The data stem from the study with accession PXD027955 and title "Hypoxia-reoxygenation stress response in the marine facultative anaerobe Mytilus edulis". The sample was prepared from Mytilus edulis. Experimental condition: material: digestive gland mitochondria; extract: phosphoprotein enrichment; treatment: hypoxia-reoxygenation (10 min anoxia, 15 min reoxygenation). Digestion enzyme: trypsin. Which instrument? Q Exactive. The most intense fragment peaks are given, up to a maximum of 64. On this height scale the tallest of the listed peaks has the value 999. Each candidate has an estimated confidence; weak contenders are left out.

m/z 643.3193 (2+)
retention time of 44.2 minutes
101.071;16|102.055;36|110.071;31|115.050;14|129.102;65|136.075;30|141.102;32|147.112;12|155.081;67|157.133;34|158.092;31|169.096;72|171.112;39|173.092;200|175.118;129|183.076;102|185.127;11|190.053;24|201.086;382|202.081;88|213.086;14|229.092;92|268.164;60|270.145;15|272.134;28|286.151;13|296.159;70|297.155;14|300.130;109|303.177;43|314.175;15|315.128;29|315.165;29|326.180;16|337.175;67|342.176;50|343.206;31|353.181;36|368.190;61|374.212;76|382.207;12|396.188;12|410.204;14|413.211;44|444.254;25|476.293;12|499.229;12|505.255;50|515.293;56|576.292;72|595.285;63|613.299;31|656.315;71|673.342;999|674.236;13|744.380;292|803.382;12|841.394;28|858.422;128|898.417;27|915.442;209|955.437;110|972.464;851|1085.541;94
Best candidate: EAIGGNAPAMAQR (99%)
Modifications: none | Elemental formula: C52H88N18O18S | Matched intensity: 86% | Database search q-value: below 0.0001 | Neutral mass: 1284.624 Da | Order not fixed by the main ion series: E1-A2
Peak labels: imm(Q) at 101.071 | a(1)+ at 102.055 | int. GG at 115.050 | int. AP-CO at 141.102 | int. AI-CO at 157.133 | y(1)-NH3+ at 158.092 | int. AP at 169.096 | int. IG at 171.112 | a(2)+ at 173.092 | y(1)+ at 175.118 | b(2)-H2O+ at 183.076 | int. AI at 185.127 | b(2)+ at 201.086 | int. GGN at 229.092 | y(2)-NH3+ at 286.151 | b(3)-H2O+ at 296.159 | int. GGNA at 300.130 | y(2)+ at 303.177 | b(3)+ at 314.175 | y(6)++ at 337.175 | int. IGGN at 342.176 | b(4)-H2O+ at 353.181 | y(3)+ at 374.212 | b(5)-H2O+ at 410.204 | int. PAMAQ at 499.229 | y(4)+ at 505.255 | y(5)+ at 576.292 | b(7)-H2O+ at 595.285 | b(7)+ at 613.299 | y(6)-NH3+ at 656.315 | y(6)+ at 673.342 | y(7)+ at 744.380 | y(8)-NH3+ at 841.394 | y(8)+ at 858.422 | y(9)-NH3+ at 898.417 | y(9)+ at 915.442 | y(10)-NH3+ at 955.437 | y(10)+ at 972.464 | y(11)+ at 1085.541